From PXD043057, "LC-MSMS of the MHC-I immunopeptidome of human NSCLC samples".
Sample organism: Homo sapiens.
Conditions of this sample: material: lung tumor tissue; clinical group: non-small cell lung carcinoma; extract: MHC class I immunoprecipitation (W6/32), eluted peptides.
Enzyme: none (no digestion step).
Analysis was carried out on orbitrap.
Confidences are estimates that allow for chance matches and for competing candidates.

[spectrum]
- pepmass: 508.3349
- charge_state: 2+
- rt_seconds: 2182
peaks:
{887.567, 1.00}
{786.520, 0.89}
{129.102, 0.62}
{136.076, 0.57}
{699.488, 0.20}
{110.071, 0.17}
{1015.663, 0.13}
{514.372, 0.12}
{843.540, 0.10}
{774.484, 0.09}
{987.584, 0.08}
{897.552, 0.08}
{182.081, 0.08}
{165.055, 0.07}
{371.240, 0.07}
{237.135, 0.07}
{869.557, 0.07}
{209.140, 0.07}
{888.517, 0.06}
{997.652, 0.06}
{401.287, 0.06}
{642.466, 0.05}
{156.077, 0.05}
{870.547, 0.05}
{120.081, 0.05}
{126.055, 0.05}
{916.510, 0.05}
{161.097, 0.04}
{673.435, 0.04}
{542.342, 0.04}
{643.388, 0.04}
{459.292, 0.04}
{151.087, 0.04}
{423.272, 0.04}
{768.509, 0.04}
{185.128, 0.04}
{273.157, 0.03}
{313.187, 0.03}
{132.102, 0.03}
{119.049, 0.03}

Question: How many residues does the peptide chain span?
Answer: The peptide has 9 residues.

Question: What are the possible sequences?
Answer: KTSGKIRLL
Probability correct: 0.99
Could also be: none close

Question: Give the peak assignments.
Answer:
132.102  y1
273.157  internal SGK
401.287  y3
514.372  y4
642.466  y5
699.488  y6
768.509  y7-H2O
786.520  y7
869.557  y8-H2O
870.547  y8-NH3
887.567  y8
1015.663  p

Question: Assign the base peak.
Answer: The m/z 887.567 peak is y8, meaning the last 8 residues (TSGKIRLL), charge 1+.

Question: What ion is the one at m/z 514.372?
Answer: m/z: 514.372 | Ion: y4 | Description: the last 4 residues (IRLL), charge 1+

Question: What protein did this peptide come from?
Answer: E3 SUMO-protein ligase RanBP2 (RANBP2, P49792), residues 1225 to 1233.

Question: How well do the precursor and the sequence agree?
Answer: Calculated m/z 508.3348 implies an error of +0.3 ppm.